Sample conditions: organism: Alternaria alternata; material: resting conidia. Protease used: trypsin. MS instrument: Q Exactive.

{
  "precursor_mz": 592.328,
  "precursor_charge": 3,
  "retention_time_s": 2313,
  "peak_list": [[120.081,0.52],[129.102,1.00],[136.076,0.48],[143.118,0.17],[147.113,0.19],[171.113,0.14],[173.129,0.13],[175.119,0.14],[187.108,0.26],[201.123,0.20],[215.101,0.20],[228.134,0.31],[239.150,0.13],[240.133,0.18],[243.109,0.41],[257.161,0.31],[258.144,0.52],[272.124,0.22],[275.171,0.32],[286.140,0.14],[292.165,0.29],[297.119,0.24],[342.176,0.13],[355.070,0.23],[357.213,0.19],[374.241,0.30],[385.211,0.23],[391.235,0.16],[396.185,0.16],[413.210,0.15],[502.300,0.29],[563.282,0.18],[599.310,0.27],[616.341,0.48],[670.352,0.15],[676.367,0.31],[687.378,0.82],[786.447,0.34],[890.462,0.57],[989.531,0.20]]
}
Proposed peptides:
1) YKVGDIVDVVANGAVQK (confidence 99%)
Formula: C79H131N21O25 | Matched intensity: 82% | Cleavages seen: 12 of 16 | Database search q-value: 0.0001 | Source protein: 60S ribosomal protein L21-A (AA0117_g11844, A0A177E366) | Location: 34-50 | Peptide ends: one end was not made by the enzyme | Order not fixed by the main ion series: Y1-K2, G4-D5, V7-D8, G13-A14
Peak identities: y1-H2O (129.102), imm. Y (136.076), VA-CO internal (143.118), y1 (147.113), VA internal (171.113), VD-CO internal (187.108), VD internal (215.101), VQ internal (228.134), ANG internal (243.109), y2-H2O (257.161), y2-NH3 (258.144), VGD internal (272.124), y2 (275.171), GDI internal (286.140), b2 (292.165), VANG internal (342.176), y3-NH3 (357.213), y3 (374.241), y8-NH3^2 (385.211), b3 (391.235), y5 (502.300), b5 (563.282), y6-NH3 (599.310), y6 (616.341), y7-NH3 (670.352), b6 (676.367), y7 (687.378), y8 (786.447), b8 (890.462), b9 (989.531)